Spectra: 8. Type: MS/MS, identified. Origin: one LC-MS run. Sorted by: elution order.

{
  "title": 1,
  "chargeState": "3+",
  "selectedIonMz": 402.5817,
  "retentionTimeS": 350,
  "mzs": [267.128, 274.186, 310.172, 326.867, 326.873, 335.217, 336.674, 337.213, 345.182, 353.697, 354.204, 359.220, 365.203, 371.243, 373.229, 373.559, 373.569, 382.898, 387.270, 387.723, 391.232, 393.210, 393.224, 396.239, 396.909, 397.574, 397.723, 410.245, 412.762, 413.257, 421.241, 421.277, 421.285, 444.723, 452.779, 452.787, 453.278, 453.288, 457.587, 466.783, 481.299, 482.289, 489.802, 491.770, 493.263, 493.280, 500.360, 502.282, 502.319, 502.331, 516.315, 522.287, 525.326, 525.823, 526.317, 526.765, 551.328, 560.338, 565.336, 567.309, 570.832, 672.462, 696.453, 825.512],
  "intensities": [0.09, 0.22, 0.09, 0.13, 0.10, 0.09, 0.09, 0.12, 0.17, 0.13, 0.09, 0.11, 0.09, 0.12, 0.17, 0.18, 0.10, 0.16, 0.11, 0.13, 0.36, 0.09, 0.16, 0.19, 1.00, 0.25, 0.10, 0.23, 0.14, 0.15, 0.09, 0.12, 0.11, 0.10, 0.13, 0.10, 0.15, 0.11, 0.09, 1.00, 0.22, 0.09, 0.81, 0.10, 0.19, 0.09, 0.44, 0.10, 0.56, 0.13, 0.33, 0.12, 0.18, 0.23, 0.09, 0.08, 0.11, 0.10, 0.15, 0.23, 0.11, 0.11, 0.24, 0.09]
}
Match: ARHQGRLLVR (0.99)
Chemical formula: C51H92N22O12 | Intensity explained: 46% | Protein match: BTB/POZ domain-containing protein 17 (Btbd17, Q9DB72) | Residues whose order the peaks leave open: A1-R2, G5-R6
Fragment ions:
ion	m/z
b5-NH3(2+)	267.128
y2	274.186
y8(3+)	326.873
a3	337.213
b6-NH3(2+)	345.182
b6(2+)	353.697
b3	365.203
y3	387.270
parent-NH3(3+)	396.909
b7(2+)	410.245
y7-NH3(2+)	412.762
y7(2+)	421.277
b8(2+)	466.783
y8(2+)	489.802
b4	493.263
y4	500.360
b9(2+)	516.315
y6-NH3	696.453

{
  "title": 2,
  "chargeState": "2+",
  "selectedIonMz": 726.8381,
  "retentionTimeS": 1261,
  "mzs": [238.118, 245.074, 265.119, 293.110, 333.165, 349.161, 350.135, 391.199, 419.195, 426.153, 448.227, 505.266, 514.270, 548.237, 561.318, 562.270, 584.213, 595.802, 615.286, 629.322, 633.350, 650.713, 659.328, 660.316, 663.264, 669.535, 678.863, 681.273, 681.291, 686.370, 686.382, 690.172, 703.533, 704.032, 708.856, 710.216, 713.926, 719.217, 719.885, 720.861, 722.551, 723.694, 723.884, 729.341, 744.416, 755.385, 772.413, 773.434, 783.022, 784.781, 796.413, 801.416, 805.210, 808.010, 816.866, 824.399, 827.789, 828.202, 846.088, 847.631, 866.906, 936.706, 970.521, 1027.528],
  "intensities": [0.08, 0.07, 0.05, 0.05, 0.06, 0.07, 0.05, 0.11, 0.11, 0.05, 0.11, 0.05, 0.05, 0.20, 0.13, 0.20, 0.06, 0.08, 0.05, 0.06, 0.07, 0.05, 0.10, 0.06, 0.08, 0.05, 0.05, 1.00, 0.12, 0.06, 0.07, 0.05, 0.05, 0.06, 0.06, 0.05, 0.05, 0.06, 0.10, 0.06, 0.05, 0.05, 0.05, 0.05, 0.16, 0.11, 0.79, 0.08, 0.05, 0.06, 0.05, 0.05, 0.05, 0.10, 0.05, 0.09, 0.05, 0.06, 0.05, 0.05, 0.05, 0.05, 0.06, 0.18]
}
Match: NPHVNPLPTGYED (0.99)
Chemical formula: C64H93N17O22 | Intensity explained: 58% | Protein match: Cytochrome c oxidase subunit 6A1, mitochondrial (Cox6a1, P43024) | Residues whose order the peaks leave open: N1-H3
Fragment ions:
ion	m/z
y2-H2O	245.074
b3	349.161
internal GYE	350.135
internal PTGY	419.195
y3	426.153
b4	448.227
b10-H2O(2+)	505.266
b10(2+)	514.270
internal PTGYE	548.237
b5	562.270
y5	584.213
b11(2+)	595.802
b6	659.328
b12(2+)	660.316
y6-H2O	663.264
y6	681.273
a7	744.416
b7-NH3	755.385
b7	772.413
b9	970.521
b10	1027.528

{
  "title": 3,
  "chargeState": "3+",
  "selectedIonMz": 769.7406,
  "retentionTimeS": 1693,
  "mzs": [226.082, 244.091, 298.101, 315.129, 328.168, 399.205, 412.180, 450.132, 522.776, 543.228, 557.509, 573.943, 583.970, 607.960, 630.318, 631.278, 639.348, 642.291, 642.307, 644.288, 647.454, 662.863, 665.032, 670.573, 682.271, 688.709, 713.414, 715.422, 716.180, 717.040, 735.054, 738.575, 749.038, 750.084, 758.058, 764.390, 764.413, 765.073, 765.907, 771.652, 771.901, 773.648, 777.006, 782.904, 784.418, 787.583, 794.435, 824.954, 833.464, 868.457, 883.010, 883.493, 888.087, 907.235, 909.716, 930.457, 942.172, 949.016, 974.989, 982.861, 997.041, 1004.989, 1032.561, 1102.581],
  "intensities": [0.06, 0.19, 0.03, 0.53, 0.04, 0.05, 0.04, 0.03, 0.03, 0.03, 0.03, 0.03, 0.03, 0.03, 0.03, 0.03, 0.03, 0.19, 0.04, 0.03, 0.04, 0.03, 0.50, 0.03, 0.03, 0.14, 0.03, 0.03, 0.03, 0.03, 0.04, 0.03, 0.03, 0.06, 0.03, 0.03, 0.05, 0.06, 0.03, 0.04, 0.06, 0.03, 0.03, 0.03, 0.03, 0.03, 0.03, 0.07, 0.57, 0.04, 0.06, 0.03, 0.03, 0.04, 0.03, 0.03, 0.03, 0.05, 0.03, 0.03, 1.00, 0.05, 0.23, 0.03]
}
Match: NEAPMVPESVKNQGLAGPELVK (0.90)
Chemical formula: C100H167N27O33S | Intensity explained: 71% | Protein match: Microtubule-associated protein 6 (Map6, Q7TSJ2) | Residues whose order the peaks leave open: N1-E2, P7-L15, A16-E19, L20-K22
Fragment ions:
ion	m/z
b2-H2O	226.082
b2	244.091
b3-NH3	298.101
b3	315.129
internal PMV	328.168
internal APMV	399.205
b4	412.180
b5	543.228
b6	642.291
y19(3+)	665.032
y20(3+)	688.709
y7	713.414
y16-NH3(2+)	824.954
y16(2+)	833.464
y17(2+)	883.010
b19(2+)	974.989
y19(2+)	997.041
y20(2+)	1032.561

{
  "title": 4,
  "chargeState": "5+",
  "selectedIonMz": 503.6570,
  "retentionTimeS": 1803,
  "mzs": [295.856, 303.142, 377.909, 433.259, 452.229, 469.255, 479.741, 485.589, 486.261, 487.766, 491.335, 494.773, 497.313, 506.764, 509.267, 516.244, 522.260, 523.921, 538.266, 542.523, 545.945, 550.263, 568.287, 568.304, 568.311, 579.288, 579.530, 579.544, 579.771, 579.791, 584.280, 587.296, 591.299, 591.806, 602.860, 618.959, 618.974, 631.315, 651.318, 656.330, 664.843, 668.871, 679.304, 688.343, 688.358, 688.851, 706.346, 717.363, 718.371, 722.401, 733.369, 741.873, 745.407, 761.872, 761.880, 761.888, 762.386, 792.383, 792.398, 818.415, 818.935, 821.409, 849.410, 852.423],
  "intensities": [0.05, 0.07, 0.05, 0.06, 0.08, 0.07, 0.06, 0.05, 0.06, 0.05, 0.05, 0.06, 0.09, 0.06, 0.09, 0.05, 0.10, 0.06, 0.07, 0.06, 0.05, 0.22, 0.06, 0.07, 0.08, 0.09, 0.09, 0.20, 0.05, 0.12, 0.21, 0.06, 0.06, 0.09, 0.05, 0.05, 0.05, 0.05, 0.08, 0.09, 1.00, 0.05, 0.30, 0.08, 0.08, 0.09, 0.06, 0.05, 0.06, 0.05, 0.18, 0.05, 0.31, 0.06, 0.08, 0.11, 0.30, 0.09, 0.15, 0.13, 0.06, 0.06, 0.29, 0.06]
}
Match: SLYRTEELGHPRSQDYRLFF (0.90)
Chemical formula: C114H168N32O33 | Intensity explained: 36% | Protein match: Inorganic pyrophosphatase 2, mitochondrial (Ppa2, Q91VM9) | Residues whose order the peaks leave open: S1-E7, P11-R12, S13-D15, Y16-F20
Fragment ions:
ion	m/z
internal PRSQ	469.255
internal RTEE	516.244
y8(2+)	538.266
y13(3+)	545.945
internal YRTE	550.263
internal PRSQD	584.280
y10-NH3(2+)	656.330
y10(2+)	664.843
y11(2+)	733.369
y5	745.407
y12(2+)	761.880
y13(2+)	818.415

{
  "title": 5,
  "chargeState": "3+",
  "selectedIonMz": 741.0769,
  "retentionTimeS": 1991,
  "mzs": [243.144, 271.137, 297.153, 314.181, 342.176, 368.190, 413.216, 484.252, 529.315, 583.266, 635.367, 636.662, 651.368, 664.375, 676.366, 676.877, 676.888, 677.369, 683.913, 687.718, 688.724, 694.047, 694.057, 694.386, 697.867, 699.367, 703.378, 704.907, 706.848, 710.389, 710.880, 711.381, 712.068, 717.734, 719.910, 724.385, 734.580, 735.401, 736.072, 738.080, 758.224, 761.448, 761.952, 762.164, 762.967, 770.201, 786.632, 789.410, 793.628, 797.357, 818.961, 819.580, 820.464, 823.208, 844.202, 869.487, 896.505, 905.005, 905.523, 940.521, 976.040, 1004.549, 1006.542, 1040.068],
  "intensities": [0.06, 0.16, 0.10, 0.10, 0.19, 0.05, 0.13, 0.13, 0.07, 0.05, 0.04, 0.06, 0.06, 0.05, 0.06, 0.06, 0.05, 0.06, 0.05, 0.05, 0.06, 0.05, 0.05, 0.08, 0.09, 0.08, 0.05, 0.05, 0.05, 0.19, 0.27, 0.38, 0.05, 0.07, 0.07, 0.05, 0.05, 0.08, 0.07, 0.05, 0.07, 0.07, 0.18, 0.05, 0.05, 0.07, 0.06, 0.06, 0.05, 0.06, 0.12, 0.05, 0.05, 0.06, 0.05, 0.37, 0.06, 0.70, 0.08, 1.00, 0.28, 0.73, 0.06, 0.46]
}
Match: AAAGAAATDLEVVRGKRSALFF (0.90)
Chemical formula: C99H161N29O29 | Intensity explained: 56% | Protein match: GPI-anchor transamidase component PIGS (Pigs, Q6PD26) | Residues whose order the peaks leave open: E11-F22
Fragment ions:
ion	m/z
a4	243.144
b4	271.137
a5	314.181
b5	342.176
b6	413.216
b7	484.252
y12(2+)	704.907
parent-NH3(3+)	735.401
y13(2+)	761.448
y14(2+)	818.961
y15(2+)	869.487
y16(2+)	905.005
y17(2+)	940.521
y18(2+)	976.040
y19(2+)	1004.549
y20(2+)	1040.068

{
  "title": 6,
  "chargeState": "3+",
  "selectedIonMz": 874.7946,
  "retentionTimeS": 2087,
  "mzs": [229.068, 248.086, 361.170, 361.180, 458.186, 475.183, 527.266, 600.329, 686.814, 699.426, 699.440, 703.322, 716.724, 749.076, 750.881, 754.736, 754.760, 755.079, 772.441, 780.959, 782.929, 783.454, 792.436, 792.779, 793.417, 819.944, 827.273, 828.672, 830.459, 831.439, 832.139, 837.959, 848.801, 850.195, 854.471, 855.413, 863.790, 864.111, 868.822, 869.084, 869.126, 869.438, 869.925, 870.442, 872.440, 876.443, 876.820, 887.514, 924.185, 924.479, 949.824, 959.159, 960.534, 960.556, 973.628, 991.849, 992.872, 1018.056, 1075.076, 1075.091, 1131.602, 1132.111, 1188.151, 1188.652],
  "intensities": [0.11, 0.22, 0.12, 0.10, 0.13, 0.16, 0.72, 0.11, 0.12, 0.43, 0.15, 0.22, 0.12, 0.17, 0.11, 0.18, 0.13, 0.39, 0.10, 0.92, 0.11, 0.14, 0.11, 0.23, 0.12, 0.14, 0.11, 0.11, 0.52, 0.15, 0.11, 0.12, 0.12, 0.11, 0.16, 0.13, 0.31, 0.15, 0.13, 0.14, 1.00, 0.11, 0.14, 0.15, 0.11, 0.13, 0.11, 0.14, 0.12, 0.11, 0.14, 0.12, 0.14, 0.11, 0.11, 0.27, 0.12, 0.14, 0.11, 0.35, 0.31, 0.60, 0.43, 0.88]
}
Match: KLAVTRGVTTKELYPDFDLNLND (0.90)
Chemical formula: C117H188N30O38 | Intensity explained: 42% | Protein match: DNA repair protein SWI5 homolog (Swi5, Q8K3D3) | Residues whose order the peaks leave open: K1-L13, P15-F17, L19-N20, N22-D23
Fragment ions:
ion	m/z
y2	248.086
y3	361.170
y4-NH3	458.186
internal PDFD	475.183
b13(2+)	699.426
y6	703.322
b14-NH3(2+)	772.441
b14(2+)	780.959
parent-NH3(3+)	869.126
b17(2+)	960.534
b18(2+)	1018.056
b20(2+)	1131.602
b20(2+) iso1	1132.111
b21(2+)	1188.151
b21(2+) iso1	1188.652

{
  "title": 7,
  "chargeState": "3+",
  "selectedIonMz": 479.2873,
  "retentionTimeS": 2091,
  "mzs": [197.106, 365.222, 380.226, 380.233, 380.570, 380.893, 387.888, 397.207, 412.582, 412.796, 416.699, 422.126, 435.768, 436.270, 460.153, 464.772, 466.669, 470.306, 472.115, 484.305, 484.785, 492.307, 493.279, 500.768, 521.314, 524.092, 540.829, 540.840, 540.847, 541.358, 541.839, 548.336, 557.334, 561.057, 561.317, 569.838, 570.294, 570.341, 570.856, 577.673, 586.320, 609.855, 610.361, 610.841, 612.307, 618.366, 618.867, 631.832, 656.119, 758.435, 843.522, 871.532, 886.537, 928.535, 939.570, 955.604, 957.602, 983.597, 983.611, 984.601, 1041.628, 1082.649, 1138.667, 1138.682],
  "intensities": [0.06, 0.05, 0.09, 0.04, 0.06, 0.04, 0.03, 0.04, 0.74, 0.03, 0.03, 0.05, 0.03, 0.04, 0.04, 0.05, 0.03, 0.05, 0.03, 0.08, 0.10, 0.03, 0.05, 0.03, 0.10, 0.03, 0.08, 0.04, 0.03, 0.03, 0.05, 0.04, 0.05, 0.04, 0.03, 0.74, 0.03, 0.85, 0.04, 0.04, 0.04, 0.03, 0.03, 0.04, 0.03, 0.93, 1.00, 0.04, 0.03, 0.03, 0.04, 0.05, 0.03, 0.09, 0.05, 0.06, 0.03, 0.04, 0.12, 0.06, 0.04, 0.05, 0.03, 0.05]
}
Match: SLPPLYRVQLLH (0.90)
Chemical formula: C68H110N18O16 | Intensity explained: 68% | Protein match: DmX-like protein 2 (Dmxl2, Q8BPN8) | Residues whose order the peaks leave open: S1-L2, Y6-H12
Fragment ions:
ion	m/z
y9(3+)	380.226
y10(3+)	412.582
y7(2+)	464.772
y4-NH3	493.279
y8(2+)	521.314
y9(2+)	569.838
y9(2+) iso1	570.341
y10-NH3(2+)	609.855
y10-NH3(2+) iso1	610.361
y10(2+)	618.366
y10(2+) iso1	618.867
y7	928.535
y8	1041.628
y9	1138.667

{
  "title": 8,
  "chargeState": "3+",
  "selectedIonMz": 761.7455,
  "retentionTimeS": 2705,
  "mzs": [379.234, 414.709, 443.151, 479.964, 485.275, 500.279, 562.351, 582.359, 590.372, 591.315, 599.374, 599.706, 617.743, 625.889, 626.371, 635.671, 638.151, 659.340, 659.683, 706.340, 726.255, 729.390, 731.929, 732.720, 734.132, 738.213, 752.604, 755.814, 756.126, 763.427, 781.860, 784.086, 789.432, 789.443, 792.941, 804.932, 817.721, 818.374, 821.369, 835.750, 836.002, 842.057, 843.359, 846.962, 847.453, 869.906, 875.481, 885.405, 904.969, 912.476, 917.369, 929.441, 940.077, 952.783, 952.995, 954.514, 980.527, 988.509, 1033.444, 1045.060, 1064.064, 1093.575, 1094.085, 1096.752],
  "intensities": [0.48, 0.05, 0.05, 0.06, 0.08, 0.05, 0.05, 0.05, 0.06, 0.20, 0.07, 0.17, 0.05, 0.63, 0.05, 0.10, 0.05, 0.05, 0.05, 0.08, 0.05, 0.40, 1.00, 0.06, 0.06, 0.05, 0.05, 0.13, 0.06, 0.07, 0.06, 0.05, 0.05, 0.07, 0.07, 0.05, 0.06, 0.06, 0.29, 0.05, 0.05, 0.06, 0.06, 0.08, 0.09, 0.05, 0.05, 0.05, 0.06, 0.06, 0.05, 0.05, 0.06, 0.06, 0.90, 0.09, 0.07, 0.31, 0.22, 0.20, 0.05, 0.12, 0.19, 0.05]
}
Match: PPLAPDDDPDAPAAQLARALLR (0.90)
Chemical formula: C100H163N29O32 | Intensity explained: 64% | Protein match: ProSAAS (Pcsk1n, Q9QXV0) | Residues whose order the peaks leave open: P5-D6, P9-D10, P12-R22
Fragment ions:
ion	m/z
b4	379.234
y11(2+)	590.372
b6	591.315
y12(2+)	625.889
b7	706.340
y21(3+)	729.390
y14(2+)	731.929
y15(2+)	789.443
b8	821.369
y16(2+)	846.962
y18(2+)	952.995
y19(2+)	988.509
b10	1033.444
y20(2+)	1045.060
y21(2+)	1093.575
y21(2+) iso1	1094.085

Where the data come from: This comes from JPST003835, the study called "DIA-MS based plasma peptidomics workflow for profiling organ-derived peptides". Sample origin: Mus musculus. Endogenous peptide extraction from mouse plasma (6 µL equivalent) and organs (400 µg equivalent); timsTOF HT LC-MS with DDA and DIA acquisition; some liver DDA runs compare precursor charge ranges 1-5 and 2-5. The sample: material: cerebellum; extract: endogenous peptide extract. Data were acquired on peptides that had not been treated with a protease. Data acquired on timsTOF HT.